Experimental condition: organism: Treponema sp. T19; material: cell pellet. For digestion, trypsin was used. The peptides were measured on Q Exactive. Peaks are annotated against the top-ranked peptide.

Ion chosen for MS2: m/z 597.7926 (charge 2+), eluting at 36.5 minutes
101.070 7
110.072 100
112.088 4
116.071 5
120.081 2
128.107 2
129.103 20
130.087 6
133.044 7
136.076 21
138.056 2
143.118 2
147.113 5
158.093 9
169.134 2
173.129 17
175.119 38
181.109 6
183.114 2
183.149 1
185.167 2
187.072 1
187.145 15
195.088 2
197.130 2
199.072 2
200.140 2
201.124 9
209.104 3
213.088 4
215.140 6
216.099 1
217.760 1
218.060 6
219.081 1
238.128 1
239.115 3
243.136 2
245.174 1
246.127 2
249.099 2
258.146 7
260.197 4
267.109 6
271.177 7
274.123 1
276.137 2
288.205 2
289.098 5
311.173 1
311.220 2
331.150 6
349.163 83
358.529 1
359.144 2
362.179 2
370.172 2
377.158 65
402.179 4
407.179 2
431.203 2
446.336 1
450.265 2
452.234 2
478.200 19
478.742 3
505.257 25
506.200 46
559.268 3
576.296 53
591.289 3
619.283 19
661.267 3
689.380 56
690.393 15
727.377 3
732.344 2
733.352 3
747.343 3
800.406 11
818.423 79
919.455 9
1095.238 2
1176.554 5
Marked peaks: 175.119 = y1 | 288.205 = y2 | 505.257 = y4 | 576.296 = y5 | 689.380 = y6 | 818.423 = y7 | 377.158 = b4 | 506.200 = b5 | 619.283 = b6 | 747.343 = b8 | 158.093 = y1-NH3 | 271.177 = y2-NH3 | 559.268 = y5-NH3 | 800.406 = y7-H2O | 359.144 = b4-H2O | 349.163 = a4 | 591.289 = a6 | 181.109 = internal AH-CO | 209.104 = internal AH | 215.140 = internal EL-CO | 218.060 = internal GC[+57.0215] | 239.115 = internal HE-CO | 243.136 = internal EL | 246.127 = internal C[+57.0215]L-CO | 249.099 = internal HE-H2O | 267.109 = internal HE | 274.123 = internal C[+57.0215]L | 289.098 = internal AGC[+57.0215] | 402.179 = internal LAGC[+57.0215] | 101.070 = immonium Q | 110.072 = immonium H | 112.088 = immonium R-NH3 | 133.044 = immonium C(cam)
Peptide call: [-17.0265]-QGAHELAGC[+57.0215]LR
Certainty: 99%
Share of listed intensity explained: 74% | Cleavages seen: 7 of 10 | Order not shown by the fragments: Q1-H4